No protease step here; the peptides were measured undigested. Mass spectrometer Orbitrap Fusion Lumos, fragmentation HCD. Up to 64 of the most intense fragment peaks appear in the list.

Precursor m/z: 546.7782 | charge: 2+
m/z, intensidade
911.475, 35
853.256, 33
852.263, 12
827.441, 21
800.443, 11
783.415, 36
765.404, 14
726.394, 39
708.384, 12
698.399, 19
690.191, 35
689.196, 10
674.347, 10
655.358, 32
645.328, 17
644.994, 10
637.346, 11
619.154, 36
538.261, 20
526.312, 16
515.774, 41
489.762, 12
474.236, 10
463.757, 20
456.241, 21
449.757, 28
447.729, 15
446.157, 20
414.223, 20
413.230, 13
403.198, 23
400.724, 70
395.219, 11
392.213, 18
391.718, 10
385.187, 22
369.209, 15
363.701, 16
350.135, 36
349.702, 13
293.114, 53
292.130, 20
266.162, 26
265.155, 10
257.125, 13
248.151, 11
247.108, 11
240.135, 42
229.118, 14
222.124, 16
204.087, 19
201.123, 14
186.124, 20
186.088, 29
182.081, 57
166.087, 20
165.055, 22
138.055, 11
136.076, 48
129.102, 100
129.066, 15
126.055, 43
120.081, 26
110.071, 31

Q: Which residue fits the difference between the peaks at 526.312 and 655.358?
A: Measured gap 129.046 versus residue mass 129.043: a match to glutamate (E).

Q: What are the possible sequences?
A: HKFIEAGQY, 99%

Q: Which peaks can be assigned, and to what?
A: [(182.081, "y1"), (293.114, "y2-NH3"), (136.076, "immonium Y"), (726.394, "b6"), (783.415, "b7"), (350.135, "y3-NH3"), (911.475, "b8"), (655.358, "b5"), (110.071, "immonium H"), (266.162, "b2"), (120.081, "immonium F"), (456.241, "b8^2"), (292.130, "y2-H2O"), (538.261, "prec-NH3^2"), (698.399, "a6"), (392.213, "b7^2"), (526.312, "b4"), (363.701, "b6^2"), (447.729, "b8-NH3^2"), (765.404, "b7-H2O"), (413.230, "b3"), (257.125, "int AGQ"), (708.384, "b6-H2O"), (637.346, "b5-H2O"), (248.151, "b2-H2O"), (395.219, "b3-H2O")]

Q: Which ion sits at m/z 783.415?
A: At m/z 783.415 the ion is b7, which denotes the first 7 residues (HKFIEAG), charge 1+.